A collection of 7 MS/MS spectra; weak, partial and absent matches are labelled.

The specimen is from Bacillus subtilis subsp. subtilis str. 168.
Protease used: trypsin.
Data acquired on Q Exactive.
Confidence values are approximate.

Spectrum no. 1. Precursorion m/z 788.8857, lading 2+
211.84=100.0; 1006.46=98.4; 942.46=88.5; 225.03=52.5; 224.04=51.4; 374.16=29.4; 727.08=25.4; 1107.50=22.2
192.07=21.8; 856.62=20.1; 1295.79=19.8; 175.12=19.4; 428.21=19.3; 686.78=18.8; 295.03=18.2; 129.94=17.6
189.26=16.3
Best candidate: ADLGLTPTSDGNM[+15.9949]IR [60%]; or another sequence or form [40%]
Precursor neutral mass: 1575.757 Da
What each peak is: 175.12: y1 | 942.46: y9-CH4SO | 1006.46: y9 | 1107.50: y10

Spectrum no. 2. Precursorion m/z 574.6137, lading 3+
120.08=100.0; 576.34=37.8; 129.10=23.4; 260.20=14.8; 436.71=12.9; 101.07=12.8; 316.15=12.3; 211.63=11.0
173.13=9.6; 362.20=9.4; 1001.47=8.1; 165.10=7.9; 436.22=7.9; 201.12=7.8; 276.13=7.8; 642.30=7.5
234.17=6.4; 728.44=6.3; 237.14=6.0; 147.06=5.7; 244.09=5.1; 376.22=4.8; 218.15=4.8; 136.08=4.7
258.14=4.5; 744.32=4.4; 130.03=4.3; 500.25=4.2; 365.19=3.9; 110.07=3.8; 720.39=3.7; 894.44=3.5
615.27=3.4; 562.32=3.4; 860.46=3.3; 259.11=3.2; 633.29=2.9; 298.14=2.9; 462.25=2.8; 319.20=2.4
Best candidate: VHQYNVSC[+71.0371]ASSISQK [90%]
From protein: Probable N-acetyl-LL-diaminopimelate aminotransferase (dapX, P16524); Location: 256-270; Protein's organism: Bacillus subtilis; Precursor neutral mass: 1720.819 Da
What each peak is: 101.07: Q immonium | 110.07: H immonium | 129.10: y1-H2O | 136.08: Y immonium | 237.14: b2 | 258.14: y2-NH3 | 362.20: y3 | 365.19: b3 | 562.32: y5 | 615.27: b11-H2O++ | 642.30: b5 | 720.39: y7 | 894.44: y8

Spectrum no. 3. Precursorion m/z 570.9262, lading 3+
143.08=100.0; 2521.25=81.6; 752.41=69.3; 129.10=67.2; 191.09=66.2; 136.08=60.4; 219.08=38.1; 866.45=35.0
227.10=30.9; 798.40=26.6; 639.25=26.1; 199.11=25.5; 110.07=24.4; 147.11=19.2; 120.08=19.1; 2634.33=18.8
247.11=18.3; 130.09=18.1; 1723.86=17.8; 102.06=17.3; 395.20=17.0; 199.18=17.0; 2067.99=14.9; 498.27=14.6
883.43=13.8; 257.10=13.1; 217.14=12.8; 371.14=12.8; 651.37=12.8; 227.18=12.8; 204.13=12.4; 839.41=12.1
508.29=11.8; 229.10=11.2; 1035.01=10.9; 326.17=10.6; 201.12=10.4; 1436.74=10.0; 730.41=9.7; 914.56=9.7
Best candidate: [-17.0265]-QNHFEYEEYEVLK [90%]
Formula: C79H107N17O26; Precursor mass error: -0.3 ppm; Backbone bonds with an ion: 3 of 12; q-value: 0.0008; From protein: Uncharacterized ABC transporter ATP-binding protein YkpA (ykpA, O31716); Location: 71-83; Protein's organism: Bacillus subtilis; Precursor neutral mass: 1709.757 Da; Residues whose order the peaks leave open: Q1-E5, Y6-E8, Y9-L12
What each peak is: 102.06: E immonium | 110.07: H immonium | 120.08: F immonium | 129.10: y1-H2O | 130.09: y1-NH3 | 136.08: Y immonium | 147.11: y1 | 639.25: b5 | 651.37: y5

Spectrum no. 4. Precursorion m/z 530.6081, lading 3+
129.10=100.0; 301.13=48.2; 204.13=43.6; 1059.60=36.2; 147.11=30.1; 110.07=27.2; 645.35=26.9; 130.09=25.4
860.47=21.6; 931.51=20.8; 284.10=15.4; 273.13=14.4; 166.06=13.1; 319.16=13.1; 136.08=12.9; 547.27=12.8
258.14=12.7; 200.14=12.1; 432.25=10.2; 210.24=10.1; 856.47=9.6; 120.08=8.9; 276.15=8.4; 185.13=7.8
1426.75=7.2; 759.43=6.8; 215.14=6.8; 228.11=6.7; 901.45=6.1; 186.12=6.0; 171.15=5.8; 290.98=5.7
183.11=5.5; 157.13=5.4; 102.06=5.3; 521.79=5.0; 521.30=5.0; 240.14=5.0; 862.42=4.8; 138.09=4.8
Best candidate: YHTSGRPGMTLLEK [90%]
Formula: C69H112N20O21S; Precursor mass error: -0.4 ppm; Backbone bonds with an ion: 4 of 13; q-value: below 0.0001; From protein: Bis(5'-nucleosyl)-tetraphosphatase, symmetrical (yqeK, P54456); Location: 108-121; Protein's organism: Bacillus subtilis; Precursor neutral mass: 1588.802 Da; Residues whose order the peaks leave open: T3-L12
What each peak is: 102.06: E immonium | 110.07: H immonium | 129.10: y1-H2O | 130.09: y1-NH3 | 136.08: Y immonium | 147.11: y1 | 258.14: y2-H2O | 273.13: a2 | 276.15: y2 | 301.13: b2 | 645.35: y12++ | 1426.75: y13

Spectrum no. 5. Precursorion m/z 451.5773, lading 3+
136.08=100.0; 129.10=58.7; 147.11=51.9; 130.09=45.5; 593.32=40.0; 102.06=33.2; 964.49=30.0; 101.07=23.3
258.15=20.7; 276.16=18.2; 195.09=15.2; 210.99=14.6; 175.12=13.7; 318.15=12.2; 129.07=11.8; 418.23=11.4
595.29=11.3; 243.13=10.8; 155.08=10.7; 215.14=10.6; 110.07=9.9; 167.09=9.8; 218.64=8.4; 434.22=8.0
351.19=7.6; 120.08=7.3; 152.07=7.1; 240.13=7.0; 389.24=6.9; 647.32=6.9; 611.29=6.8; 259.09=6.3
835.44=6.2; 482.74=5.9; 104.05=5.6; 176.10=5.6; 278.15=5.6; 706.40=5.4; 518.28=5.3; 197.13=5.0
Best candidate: GHRIELEEIEK [99%]
Formula: C58H97N17O20; Precursor mass error: +0.4 ppm; Backbone bonds with an ion: 8 of 10; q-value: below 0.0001; From protein: Surfactin synthase subunit 3 (srfAC, Q08787); Location: 868-878; Protein's organism: Bacillus subtilis; Precursor neutral mass: 1351.710 Da; Residues whose order the peaks leave open: G1-H2, I4-E5
What each peak is: 102.06: E immonium | 110.07: H immonium | 129.10: y1-H2O | 130.09: y1-NH3 | 147.11: y1 | 167.09: a2 | 176.10: b3++ | 195.09: b2 | 215.14: internal IE-CO | 243.13: internal IE | 258.15: y2-H2O | 259.09: internal EE | 276.16: y2 | 351.19: b3 | 389.24: y3 | 418.23: b7++ | 482.74: b8++ | 518.28: y4 | 593.32: b5 | 595.29: b10-NH3++ | 647.32: y5 | 706.40: b6 | 835.44: b7 | 964.49: b8

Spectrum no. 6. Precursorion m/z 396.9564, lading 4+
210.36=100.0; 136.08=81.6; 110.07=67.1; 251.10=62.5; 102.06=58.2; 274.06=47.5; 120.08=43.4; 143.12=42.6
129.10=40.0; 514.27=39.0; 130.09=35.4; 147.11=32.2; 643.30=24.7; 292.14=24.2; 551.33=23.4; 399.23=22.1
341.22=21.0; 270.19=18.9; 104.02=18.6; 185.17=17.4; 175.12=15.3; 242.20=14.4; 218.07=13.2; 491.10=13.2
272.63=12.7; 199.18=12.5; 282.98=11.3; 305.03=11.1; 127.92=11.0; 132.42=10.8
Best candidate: RIEDELDYPGHIK [99%]
Formula: C70H109N19O23; Precursor mass error: +1.3 ppm; Backbone bonds with an ion: 6 of 12; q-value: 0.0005; From protein: Ribonuclease Y (rny, O31774); Location: 494-506; Protein's organism: Bacillus subtilis; Precursor neutral mass: 1583.796 Da; Residues whose order the peaks leave open: R1-I2, L6-Y8, P9-I12
What each peak is: 102.06: E immonium | 110.07: H immonium | 129.10: y1-H2O | 130.09: y1-NH3 | 136.08: Y immonium | 147.11: y1 | 242.20: a2 | 270.19: b2 | 292.14: internal PGH | 399.23: b3 | 514.27: b4 | 551.33: y5 | 643.30: b5

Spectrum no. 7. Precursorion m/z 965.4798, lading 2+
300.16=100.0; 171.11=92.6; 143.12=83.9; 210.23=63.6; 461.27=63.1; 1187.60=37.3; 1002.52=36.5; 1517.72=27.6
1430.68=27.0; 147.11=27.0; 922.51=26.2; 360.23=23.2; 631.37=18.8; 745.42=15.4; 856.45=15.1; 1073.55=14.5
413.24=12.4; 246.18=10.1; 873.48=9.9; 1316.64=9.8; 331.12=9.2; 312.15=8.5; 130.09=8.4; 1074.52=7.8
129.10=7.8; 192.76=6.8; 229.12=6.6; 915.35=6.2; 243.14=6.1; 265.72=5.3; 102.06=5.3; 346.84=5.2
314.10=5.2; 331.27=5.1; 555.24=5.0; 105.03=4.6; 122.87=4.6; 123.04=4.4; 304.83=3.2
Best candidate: AVELSNENAEQNGITNVK [99%]
Formula: C79H132N24O32; Precursor mass error: +0.6 ppm; Backbone bonds with an ion: 15 of 17; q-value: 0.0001; From protein: Uncharacterized protein YbxB (ybxB, P37872); Location: 94-111; Protein's organism: Bacillus subtilis; Precursor neutral mass: 1928.945 Da; Residues whose order the peaks leave open: A1-V2, G13-I14
What each peak is: 102.06: E immonium | 129.10: y1-H2O | 130.09: y1-NH3 | 143.12: a2 | 147.11: y1 | 171.11: b2 | 229.12: internal VE | 243.14: internal EL | 246.18: y2 | 300.16: b3 | 331.12: internal SNE | 360.23: y3 | 413.24: b4 | 461.27: y4 | 631.37: y6 | 745.42: y7 | 856.45: y8-NH3 | 873.48: y8 | 1002.52: y9 | 1073.55: y10 | 1187.60: y11 | 1316.64: y12 | 1430.68: y13 | 1517.72: y14